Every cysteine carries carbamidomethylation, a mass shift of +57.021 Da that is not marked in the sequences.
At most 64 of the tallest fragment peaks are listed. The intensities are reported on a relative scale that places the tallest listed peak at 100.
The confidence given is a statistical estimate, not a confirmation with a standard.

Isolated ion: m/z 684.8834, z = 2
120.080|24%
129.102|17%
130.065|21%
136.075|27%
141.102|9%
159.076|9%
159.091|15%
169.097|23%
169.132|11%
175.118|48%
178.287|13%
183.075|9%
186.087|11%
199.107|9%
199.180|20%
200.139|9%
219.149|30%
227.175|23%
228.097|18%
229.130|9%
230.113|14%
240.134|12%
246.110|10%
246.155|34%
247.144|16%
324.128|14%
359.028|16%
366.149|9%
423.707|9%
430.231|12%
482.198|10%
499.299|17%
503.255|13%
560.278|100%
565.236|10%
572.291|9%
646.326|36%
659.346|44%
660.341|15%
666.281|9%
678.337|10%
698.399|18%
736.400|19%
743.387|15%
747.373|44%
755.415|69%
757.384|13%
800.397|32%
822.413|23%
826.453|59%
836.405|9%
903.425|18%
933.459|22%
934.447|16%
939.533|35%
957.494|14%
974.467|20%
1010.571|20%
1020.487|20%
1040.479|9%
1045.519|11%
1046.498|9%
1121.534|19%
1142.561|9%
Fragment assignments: y1+ +R (175.118) | y2+ +A (246.155) | y5+ +PGV (499.299) | y8+ +GAA (698.399) | y9+ +G (755.415) | y10+ +A (826.453) | y11+ +L (939.533) | y12+ +A (1010.571) | b3+ +SSA (246.110) | b5+ +LA (430.231) | y2-NH3+ (229.130) | b3-H2O+ (228.097) | internal-AGG (186.087) | internal-AAP (240.134)
Top hit: SSALALAGGAAPGVAR (99%)
Elemental formula: C58H101N19O19
Monoisotopic mass: 1367.7521 Da
Precursor mass error: +0.1 ppm
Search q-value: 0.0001
From protein: Bcl-2-binding component 3, isoforms 3/4 (BBC3, Q96PG8)
Organism: Homo sapiens
Measured neutral mass: 1367.752 Da
Order taken from the database: S1-A3, G9-A11, P12-V14

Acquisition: The material is from Homo sapiens. The study asks how the spirocyclic dimer SpiD3 kills chronic lymphocytic leukemia cells. For this dataset, a CLL cell line was incubated with an alkyne-tagged analog of the compound, and lysates were click-labelled with biotin azide. Bound proteins were enriched on streptavidin and identified by LC-MS/MS to map covalent protein targets. Conditions of this sample: strain: OSU-CLL; material: cells; treatment: alkyne-tagged analog 19; time: 2 h; extract: click-chemistry biotin azide streptavidin pull-down, tryptic digest. The proteins underwent trypsin digestion. Tandem mass spectra were obtained on Orbitrap Fusion Lumos by means of HCD fragmentation.